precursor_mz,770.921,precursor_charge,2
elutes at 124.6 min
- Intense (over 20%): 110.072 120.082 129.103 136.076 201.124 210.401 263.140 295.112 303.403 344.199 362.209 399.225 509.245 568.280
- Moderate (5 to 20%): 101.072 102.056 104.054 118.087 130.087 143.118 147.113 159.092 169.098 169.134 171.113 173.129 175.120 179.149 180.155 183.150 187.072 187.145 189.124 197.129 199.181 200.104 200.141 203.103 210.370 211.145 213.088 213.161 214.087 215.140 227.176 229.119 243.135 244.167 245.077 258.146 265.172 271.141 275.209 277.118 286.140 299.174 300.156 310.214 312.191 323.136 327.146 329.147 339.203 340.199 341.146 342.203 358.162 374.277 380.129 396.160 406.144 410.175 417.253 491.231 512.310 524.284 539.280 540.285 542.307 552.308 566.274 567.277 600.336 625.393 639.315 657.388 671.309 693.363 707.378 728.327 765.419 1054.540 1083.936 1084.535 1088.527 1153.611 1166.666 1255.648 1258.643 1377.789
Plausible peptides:
#1 LGEVILQADDVAQAV (prob. 90%)
Modifications: none
Monoisotopic mass: 1539.8144 Da
Intensity explained: 12%
Cleavages seen: 9 of 14
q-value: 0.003
Observed mass: 1539.827 Da
Residues the ladder does not order: L1-G2, Q7-D10, A12-Q13
Peak identities: 101.072 [imm Q] | 102.056 [imm E] | 118.087 [y1] | 143.118 [a2] | 171.113 [b2] | 189.124 [y2] | 299.174 [y3-H2O] | 300.156 [b3] | 399.225 [b4] | 512.310 [b5] | 625.393 [b6] | 1054.540 [b10] | 1153.611 [b11]

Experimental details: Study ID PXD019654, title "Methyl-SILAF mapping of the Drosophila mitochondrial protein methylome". The biological source of the sample is Drosophila melanogaster. Protease for the digest: trypsin. For these spectra the fragmentation method was HCD.